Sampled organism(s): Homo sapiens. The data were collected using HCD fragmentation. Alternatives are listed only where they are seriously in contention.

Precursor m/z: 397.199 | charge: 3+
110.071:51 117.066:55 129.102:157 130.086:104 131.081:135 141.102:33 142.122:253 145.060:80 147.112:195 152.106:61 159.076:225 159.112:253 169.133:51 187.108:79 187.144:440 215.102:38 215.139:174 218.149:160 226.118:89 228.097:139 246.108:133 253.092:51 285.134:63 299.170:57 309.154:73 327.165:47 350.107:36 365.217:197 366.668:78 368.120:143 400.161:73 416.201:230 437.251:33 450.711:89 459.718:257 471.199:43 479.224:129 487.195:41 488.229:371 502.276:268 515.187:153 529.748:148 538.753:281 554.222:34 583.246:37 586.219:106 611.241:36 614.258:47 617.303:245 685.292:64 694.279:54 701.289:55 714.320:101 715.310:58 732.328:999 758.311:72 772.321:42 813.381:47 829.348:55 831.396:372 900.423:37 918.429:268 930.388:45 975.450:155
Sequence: ITGSVDDHFAK
P(correct): 0.99
Modified residues: none | Elemental formula: C52H80N14O18 | Monoisotopic mass: 1188.5775 Da | Matched intensity: 84% | Bonds covered: 10 of 10 | Source protein: Transcription cofactor vestigial-like protein 4 (VGLL4, Q14135) | Position in protein: 233-243 | Protein's organism: Homo sapiens | Neutral mass: 1188.575 Da | Order taken from the database: none
Fragment assignments: 147.112 [y1]; 218.149 [y2]; 365.217 [y3]; 502.276 [y4]; 617.303 [y5]; 309.154 [y5^2]; 732.328 [y6]; 366.668 [y6^2]; 831.396 [y7]; 416.201 [y7^2]; 918.429 [y8]; 459.718 [y8^2]; 975.450 [y9]; 488.229 [y9^2]; 538.753 [y10^2]; 215.139 [b2]; 129.102 [y1-18]; 130.086 [y1-17]; 714.320 [y6-18]; 813.381 [y7-18]; 900.423 [y8-18]; 450.711 [y8-18^2]; 479.224 [y9-18^2]; 529.748 [y10-18^2]; 187.144 [a2]; 117.066 [GS-28 internal]; 131.081 [TG-28 internal]; 145.060 [GS internal]; 159.076 [TG internal]; 159.112 [SV-28 internal]; 187.108 [SV internal]; 215.102 [VD internal]; 228.097 [TGS-18 internal]; 246.108 [TGS internal]; 253.092 [DH internal]; 285.134 [HF internal]; 368.120 [DDH internal]; 400.161 [DHF internal]; 471.199 [DHFA internal]; 515.187 [DDHF internal]; 110.071 [immonium H]